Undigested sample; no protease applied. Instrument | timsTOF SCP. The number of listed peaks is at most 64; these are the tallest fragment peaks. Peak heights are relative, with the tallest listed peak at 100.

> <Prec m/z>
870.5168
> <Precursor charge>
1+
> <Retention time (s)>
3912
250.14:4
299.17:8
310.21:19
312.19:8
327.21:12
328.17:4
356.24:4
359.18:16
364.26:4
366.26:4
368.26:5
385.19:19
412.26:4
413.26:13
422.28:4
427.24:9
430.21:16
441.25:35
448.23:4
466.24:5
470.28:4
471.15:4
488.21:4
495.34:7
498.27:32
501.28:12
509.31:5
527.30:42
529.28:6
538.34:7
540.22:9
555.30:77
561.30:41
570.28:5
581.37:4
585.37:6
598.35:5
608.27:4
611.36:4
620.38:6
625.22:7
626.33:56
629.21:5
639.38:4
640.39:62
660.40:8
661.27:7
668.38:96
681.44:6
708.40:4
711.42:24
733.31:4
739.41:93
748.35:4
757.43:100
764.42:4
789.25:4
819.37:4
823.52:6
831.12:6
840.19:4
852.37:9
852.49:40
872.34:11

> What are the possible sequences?
IPVMGGLAL
Posterior probability: 0.99

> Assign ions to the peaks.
{"internal GGLA": 299.17, "b3": 310.21, "internal PVM": 328.17, "internal MGGL": 359.18, "internal PVMG": 385.19, "a4": 413.26, "b4": 441.25, "a5": 470.28, "b5": 498.27, "a6": 527.30, "b6": 555.30, "y6": 561.30, "a7": 640.39, "b7": 668.38, "a8": 711.42, "b8": 739.41, "y8": 757.43, "precursor-H2O": 852.49}

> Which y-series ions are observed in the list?
y6 and y8.